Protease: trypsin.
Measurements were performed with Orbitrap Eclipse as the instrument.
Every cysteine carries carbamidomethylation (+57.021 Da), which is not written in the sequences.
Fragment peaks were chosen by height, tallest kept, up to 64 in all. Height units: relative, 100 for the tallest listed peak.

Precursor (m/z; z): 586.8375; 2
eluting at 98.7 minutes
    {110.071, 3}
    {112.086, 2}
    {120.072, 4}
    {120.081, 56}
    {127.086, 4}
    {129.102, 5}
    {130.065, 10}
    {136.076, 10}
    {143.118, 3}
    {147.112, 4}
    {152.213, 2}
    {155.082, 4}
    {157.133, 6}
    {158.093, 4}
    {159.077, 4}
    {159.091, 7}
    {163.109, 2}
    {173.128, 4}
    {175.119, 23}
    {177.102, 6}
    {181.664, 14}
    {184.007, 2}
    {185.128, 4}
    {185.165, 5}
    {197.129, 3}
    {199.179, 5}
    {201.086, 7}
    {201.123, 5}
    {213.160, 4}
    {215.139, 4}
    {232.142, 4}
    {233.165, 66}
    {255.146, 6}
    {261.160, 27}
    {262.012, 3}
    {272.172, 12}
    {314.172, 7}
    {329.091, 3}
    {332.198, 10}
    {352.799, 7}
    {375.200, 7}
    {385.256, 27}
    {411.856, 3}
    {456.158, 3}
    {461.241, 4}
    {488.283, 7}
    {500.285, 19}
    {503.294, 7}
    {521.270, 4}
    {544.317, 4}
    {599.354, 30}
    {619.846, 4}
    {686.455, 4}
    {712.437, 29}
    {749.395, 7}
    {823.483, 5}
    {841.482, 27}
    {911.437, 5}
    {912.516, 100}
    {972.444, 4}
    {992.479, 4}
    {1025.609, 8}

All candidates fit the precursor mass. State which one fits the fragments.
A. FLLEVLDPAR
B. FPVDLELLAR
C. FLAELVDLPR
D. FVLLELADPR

Option: C; peptide: FLAELVDLPR. The matched b and y ions number 5 for A, 2 for B, 12 for C and 3 for D.

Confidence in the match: confident
Fragment assignments: y8 912.52, a2 233.17, imm F 120.08, y5 599.35, y6 712.44, y7 841.48, y3 385.26, b2 261.16, y1 175.12, y4 500.29, y2 272.17, b3 332.20, y9 1025.61, internal-AE 201.09, internal-LAE 314.17, internal-LA-CO 157.13, y2-NH3 255.15, internal-LV-CO 185.17, y1-NH3 158.09, b4 461.24, internal-LV 213.16, internal-LA 185.13, imm R-NH3 112.09